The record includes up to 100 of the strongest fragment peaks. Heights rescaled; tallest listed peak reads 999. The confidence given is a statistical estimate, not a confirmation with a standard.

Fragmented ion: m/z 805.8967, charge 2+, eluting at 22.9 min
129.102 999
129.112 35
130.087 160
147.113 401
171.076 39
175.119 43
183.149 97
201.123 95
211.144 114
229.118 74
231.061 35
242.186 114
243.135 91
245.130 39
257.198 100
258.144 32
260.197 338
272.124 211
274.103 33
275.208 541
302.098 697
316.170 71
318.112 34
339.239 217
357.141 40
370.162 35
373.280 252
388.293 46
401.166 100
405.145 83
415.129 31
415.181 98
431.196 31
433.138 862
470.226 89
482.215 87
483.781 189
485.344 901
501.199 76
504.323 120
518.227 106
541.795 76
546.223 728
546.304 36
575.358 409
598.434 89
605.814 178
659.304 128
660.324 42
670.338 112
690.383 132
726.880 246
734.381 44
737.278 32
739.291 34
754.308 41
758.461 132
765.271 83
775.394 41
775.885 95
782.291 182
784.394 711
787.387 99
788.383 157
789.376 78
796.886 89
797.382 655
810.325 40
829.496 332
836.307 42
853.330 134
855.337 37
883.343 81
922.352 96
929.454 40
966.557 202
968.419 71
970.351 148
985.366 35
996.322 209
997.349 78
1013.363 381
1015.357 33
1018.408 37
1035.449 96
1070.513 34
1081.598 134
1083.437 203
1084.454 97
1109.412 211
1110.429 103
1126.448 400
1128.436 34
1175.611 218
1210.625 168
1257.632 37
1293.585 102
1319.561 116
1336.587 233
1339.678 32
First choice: (+43.01)-DLEEDHAC(+57.02)IPIKK
Est. probability: 0.99
Precursor mass error: +1.1 ppm; Backbone bonds with an ion: 11 of 12; From protein: Elongation factor 2 (EEF2, P13639); Protein's organism: Homo sapiens; Residues whose order the peaks leave open: E4-D5
Marked peaks:
129.102: y1-H2O
130.087: y1-NH3
147.113: y1
257.198: y2-H2O
272.124: b2
275.208: y2
339.239: int(PIK)
388.293: y3
401.166: b3
482.215: int(HAC(+57.02)I)
483.781: y8²⁺
485.344: y4
598.434: y5
605.814: y10²⁺
670.338: y11²⁺
726.880: y12²⁺
758.461: y6
782.291: b6
796.886: parent-H2O²⁺
797.382: parent-NH3²⁺
829.496: y7
853.330: b7
966.557: y8
985.366: a8
1013.363: b8
1126.448: b9
1210.625: y10
1336.587: b11
1339.678: y11

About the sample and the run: Sample origin: Homo sapiens. Sample details: run type: fraction series; strain: Hep3B; material: cells; health: hepatocellular carcinoma; method: Q Exactive, data-dependent LC-MS/MS; fraction: fraction 19. Fragment ions were generated by HCD.